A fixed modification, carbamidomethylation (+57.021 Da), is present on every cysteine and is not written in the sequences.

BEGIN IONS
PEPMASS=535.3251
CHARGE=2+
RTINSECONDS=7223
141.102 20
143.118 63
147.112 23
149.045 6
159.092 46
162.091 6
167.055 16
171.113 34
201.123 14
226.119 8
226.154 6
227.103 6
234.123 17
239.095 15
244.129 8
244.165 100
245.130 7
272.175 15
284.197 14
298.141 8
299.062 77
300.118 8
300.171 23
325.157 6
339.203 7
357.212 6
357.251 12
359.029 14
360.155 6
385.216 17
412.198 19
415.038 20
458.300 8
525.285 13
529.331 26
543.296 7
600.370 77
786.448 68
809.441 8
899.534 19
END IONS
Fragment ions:
143.118  a2
147.112  y1
159.092  imm. W
171.113  b2
226.119  internal AAT-H2O
226.154  y2-H2O
244.129  internal AAT
244.165  y2
272.175  internal LW-CO
284.197  b3
300.171  internal LW
357.212  internal AATL
357.251  y3
385.216  y7-NH3++
458.300  y4
529.331  y5
600.370  y6
786.448  y7
899.534  y8
Leading candidate: GLLWAATLPK (prob. 75%); else GIIWAATLPK (prob. 25%)
Observed mass: 1068.636 Da

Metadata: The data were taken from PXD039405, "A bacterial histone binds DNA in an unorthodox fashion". Sample details: organism: Bdellovibrio bacteriovorus; material: cells; extract: whole cell extract; method: Q Exactive, HCD, 120 min gradient. The peptides result from digestion with trypsin. Fragmentation technique: HCD.